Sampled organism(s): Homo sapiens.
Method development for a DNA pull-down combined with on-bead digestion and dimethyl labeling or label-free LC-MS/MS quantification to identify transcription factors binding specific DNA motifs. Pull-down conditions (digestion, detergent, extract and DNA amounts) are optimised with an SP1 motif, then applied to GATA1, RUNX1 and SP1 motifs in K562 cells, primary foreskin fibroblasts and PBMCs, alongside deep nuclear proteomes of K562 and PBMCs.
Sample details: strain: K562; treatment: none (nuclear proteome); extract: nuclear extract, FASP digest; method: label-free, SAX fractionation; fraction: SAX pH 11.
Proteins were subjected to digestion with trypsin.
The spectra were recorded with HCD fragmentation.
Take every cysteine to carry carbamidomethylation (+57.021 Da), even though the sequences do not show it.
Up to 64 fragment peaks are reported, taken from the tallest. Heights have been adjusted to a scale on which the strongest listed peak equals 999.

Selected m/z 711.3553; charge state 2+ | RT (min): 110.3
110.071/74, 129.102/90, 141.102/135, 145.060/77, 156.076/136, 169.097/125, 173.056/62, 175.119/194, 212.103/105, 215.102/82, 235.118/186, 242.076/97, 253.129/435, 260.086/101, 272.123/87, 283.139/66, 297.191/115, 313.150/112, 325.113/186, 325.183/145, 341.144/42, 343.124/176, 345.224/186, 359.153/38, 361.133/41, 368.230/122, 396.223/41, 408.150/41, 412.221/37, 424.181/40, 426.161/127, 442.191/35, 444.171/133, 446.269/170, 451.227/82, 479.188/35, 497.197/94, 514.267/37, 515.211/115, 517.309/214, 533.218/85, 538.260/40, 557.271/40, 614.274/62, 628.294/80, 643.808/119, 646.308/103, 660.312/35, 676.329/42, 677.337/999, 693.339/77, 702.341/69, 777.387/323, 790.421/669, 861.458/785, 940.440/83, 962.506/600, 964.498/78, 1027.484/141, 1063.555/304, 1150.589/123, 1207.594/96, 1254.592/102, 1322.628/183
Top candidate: VN(+0.98)GSTTAICATGLR
Estimated probability: 99%
Other candidates: none close
PTMs: deamidation on N2 | Calculated monoisotopic mass: 1420.6980 Da | Precursor mass error: -1.4 ppm | Intensity explained: 55% | Protein's organism: Homo sapiens
Peak labels: internal-GS at 145.060 | internal-N(+0.98)G at 173.056 | y_1 at 175.119 | b_2 at 215.102 | internal-N(+0.98)GS-H2O at 242.076 | internal-N(+0.98)GS at 260.086 | b_3 at 272.123 | b_4-H2O at 341.144 | y_3 at 345.224 | b_4 at 359.153 | internal-N(+0.98)GST at 361.133 | b_5-H2O at 442.191 | y_4 at 446.269 | y_5 at 517.309 | b_7-H2O at 614.274 | y_6-NH3 at 660.312 | y_6 at 677.337 | prec-H2O(2+) at 702.341 | y_7 at 790.421 | y_8 at 861.458 | y_9 at 962.506 | y_10 at 1063.555 | y_11 at 1150.589 | y_12 at 1207.594 | y_13 at 1322.628
Likely also present: APGGLSYPAASPTPH/2 at m/z 711.85, with y_1 at 156.076 | b_2 at 169.097 | y_2 at 253.129 | b_4 at 283.139 | b_5 at 396.223 | y_4 at 451.227 | y_5 at 538.260 | y_8 at 777.387 | y_10 at 1027.484